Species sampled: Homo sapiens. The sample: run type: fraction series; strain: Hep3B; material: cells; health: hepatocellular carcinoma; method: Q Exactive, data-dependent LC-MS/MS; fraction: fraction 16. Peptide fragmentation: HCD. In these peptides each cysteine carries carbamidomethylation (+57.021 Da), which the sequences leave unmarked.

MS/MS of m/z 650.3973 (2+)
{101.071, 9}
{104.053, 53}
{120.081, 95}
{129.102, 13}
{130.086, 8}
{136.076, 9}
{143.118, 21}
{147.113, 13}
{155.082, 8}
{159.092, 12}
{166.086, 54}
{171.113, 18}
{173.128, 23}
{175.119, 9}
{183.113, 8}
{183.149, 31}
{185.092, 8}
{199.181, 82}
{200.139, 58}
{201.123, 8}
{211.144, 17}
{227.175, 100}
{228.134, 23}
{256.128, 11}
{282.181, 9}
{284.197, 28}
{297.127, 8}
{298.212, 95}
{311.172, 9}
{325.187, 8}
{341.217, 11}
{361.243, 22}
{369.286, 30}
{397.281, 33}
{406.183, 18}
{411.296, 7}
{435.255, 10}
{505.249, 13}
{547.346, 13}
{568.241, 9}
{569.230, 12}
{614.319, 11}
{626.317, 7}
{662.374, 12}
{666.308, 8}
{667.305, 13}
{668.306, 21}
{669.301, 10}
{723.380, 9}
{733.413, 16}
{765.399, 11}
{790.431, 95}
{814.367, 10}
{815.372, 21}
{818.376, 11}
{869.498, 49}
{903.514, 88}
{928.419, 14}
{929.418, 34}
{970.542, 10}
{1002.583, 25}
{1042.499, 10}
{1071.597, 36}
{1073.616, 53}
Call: LLAVIGADSVTLK
P(correct): 0.99
Also possible: none
Modifications: none; Chemical formula: C59H106N14O18; Calculated monoisotopic mass: 1298.7810 Da; Precursor mass error: -0.7 ppm; Matched intensity: 51%; Bonds covered: 9 of 12; Protein's organism: Homo sapiens; Precursor neutral mass: 1298.780 Da; Residues whose order the peaks leave open: S9-V10, T11-L12
Peak annotations:
mz,ion
129.102,y1-H2O
130.086,y1-NH3
143.118,int(AV-CO)
147.113,y1
171.113,int(AV)
173.128,int(VT-CO)
183.113,int(VT-H2O)
199.181,a2
201.123,int(VT)
227.175,b2
284.197,int(LAV)
298.212,b3
341.217,int(AVIG)
361.243,y3
369.286,a4
397.281,b4
547.346,y5
662.374,y6
733.413,y7
790.431,y8
903.514,y9
1002.583,y10
1073.616,y11